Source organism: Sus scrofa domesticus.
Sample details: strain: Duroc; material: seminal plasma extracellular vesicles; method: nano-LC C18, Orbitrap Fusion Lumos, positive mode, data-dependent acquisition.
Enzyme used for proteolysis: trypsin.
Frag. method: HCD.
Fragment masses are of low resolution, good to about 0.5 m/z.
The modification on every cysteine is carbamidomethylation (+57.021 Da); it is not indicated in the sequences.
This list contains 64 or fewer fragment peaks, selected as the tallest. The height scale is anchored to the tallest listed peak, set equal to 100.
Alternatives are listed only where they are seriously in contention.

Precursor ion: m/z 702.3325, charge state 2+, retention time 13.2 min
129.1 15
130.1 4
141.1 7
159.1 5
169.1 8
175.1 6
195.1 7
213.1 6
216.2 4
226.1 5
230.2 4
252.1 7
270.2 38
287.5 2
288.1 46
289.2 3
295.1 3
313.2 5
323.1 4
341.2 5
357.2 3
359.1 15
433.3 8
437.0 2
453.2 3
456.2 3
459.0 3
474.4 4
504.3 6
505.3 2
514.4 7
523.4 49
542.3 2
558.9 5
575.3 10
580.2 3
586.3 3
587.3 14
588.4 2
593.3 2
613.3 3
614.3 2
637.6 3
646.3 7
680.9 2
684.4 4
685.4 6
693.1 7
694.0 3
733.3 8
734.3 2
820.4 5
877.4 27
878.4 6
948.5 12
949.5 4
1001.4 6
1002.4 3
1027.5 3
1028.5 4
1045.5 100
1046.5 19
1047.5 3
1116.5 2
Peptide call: [+42.0106]-STGAPAGSSAAAGSNR
Probability: 0.99
Mods: acetylation on the N-terminus
Formula: C54H90N20O24
Explained intensity: 71%
Bond coverage: 13 of 15
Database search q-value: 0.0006
Interpreted peaks:
mz,ion
175.1,y1
213.1,b2-H2O
270.2,b3-H2O
288.1,b3
289.2,y2
341.2,b4-H2O
359.1,b4
433.3,y4
456.2,b5
504.3,y5
505.3,y5 13C
523.4,y12^2
575.3,y6
587.3,y14^2
646.3,y7
733.3,y8
734.3,y8 13C
820.4,y9
877.4,y10
878.4,y10 13C
948.5,y11
949.5,y11 13C
1027.5,y12-H2O
1045.5,y12
1046.5,y12 13C
1116.5,y13